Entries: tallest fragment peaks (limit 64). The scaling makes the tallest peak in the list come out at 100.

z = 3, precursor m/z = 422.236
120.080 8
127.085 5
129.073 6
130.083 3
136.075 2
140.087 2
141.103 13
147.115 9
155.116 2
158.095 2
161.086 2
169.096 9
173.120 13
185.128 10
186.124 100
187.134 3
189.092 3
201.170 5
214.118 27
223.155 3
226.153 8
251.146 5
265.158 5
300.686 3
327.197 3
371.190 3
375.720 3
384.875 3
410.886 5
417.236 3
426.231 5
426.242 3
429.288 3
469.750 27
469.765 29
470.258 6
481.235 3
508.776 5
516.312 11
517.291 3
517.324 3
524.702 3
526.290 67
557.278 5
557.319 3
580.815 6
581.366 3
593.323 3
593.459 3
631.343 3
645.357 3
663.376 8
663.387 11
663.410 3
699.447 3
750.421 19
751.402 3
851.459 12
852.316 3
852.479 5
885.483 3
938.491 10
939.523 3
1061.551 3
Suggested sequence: NVLSTSFSGPKK
Probability correct: 99%
Mods: none
Elemental formula: C56H93N15O18
Matched intensity: 62%
Backbone bonds with an ion: 8 of 11
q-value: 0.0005
Order not shown by the fragments: N1-V2, G9-K11
Annotation:
120.080 8 imm(F)
127.085 5 ?
129.073 6 ?
130.083 3 y_1-NH3
136.075 2 ?
140.087 2 ?
141.103 13 ?
147.115 9 y_1
155.116 2 ?
158.095 2 ?
161.086 2 ?
169.096 9 ?
173.120 13 ?
185.128 10 ?
186.124 100 a_2
187.134 3 ?
189.092 3 ?
201.170 5 ?
214.118 27 b_2
223.155 3 ?
226.153 8 int(PK)
251.146 5 ?
265.158 5 ?
300.686 3 ?
327.197 3 b_3
371.190 3 ?
375.720 3 y_7++
384.875 3 ?
410.886 5 ?
417.236 3 y_8-H2O++
426.231 5 y_8++
426.242 3 ?
429.288 3 y_4
469.750 27 y_9++
469.765 29 ?
470.258 6 y_9++ iso1
481.235 3 ?
508.776 5 ?
516.312 11 y_5
517.291 3 y_10-H2O++
517.324 3 y_5 iso1
524.702 3 ?
526.290 67 y_10++
557.278 5 ?
557.319 3 ?
580.815 6 ?
581.366 3 ?
593.323 3 ?
593.459 3 ?
631.343 3 ?
645.357 3 y_6-H2O
663.376 8 ?
663.387 11 y_6
663.410 3 ?
699.447 3 ?
750.421 19 y_7
751.402 3 ?
851.459 12 y_8
852.316 3 ?
852.479 5 ?
885.483 3 ?
938.491 10 y_9
939.523 3 ?
1061.551 3 ?

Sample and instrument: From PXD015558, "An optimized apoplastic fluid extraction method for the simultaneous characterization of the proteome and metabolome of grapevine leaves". Species: Vitis vinifera. Sample conditions: material: leaf apoplastic fluid; extract: apoplastic proteins, methanol/ammonium acetate precipitated, in-gel trypsin digest. Digestion was done with trypsin. Instrument of acquisition: TripleTOF 6600.